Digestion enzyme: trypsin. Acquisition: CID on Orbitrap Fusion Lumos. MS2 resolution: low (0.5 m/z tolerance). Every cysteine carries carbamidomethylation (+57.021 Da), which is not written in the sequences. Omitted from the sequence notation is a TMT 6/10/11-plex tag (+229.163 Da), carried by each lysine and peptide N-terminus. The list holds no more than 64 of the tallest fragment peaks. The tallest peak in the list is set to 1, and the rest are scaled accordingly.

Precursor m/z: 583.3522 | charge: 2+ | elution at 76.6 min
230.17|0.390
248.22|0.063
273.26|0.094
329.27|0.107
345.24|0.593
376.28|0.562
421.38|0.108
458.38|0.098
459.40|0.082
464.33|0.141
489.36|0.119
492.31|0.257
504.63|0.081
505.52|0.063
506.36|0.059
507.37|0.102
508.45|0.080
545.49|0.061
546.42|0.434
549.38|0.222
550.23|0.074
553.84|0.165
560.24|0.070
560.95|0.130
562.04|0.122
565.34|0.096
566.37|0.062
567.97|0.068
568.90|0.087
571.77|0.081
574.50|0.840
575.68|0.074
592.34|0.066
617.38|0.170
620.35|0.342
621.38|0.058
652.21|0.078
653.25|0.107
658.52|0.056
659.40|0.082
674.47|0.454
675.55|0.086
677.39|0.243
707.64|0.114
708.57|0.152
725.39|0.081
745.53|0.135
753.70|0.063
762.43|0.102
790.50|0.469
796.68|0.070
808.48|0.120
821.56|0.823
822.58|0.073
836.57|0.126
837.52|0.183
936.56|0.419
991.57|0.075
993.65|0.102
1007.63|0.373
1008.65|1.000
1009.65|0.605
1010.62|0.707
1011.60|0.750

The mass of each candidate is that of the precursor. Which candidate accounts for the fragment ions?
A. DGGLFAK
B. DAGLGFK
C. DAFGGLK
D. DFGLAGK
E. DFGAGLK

Best fit: E

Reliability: secure
Peak identities:
b1	345.24
y1	376.28
a2	464.33
y2	489.36
b2	492.31
y3	546.42
b3	549.38
b3 M+1	550.23
p-H2O 2+	574.50
a4	592.34
y4	617.38
b4	620.35
b4 M+1	621.38
b5-H2O	659.40
y5	674.47
y5 M+1	675.55
b5	677.39
a6	762.43
b6	790.50
y6	821.56
y6 M+1	822.58